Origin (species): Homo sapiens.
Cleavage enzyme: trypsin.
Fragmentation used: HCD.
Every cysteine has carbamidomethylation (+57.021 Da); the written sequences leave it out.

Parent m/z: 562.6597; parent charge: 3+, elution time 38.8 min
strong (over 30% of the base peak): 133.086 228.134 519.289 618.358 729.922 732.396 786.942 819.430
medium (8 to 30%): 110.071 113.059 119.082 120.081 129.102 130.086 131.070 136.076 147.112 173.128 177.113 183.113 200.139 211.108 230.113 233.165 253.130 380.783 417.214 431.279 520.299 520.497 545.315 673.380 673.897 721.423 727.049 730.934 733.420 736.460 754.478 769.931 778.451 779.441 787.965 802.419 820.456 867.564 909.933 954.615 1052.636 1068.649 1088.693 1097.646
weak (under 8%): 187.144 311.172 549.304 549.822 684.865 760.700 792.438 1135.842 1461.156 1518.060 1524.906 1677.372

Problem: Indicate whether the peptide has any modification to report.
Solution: No, none.

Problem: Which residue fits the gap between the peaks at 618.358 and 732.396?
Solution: gap=114.038; residue=asparagine (N); residue mass=114.043

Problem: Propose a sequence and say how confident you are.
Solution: LNLGRVTLSNVSERK
Match probability: 0.99

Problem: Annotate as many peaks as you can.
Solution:
y1-H2O	129.10
y1-NH3	130.09
y1	147.11
a2	200.14
b2-NH3	211.11
b2	228.13
y4	519.29
y5	618.36
y12++	673.38
y13++	729.92
y6	732.40
y14++	786.94
y7	819.43

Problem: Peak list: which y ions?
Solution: y1, y4, y5, y6, y7, y12, y13 and y14.

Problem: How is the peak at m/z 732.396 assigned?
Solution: m/z 732.396 is due to y6, that is, the last 6 residues (NVSERK), charge 1+.

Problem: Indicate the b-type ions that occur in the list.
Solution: b2.

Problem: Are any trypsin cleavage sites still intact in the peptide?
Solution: 2, located after R5 and R14.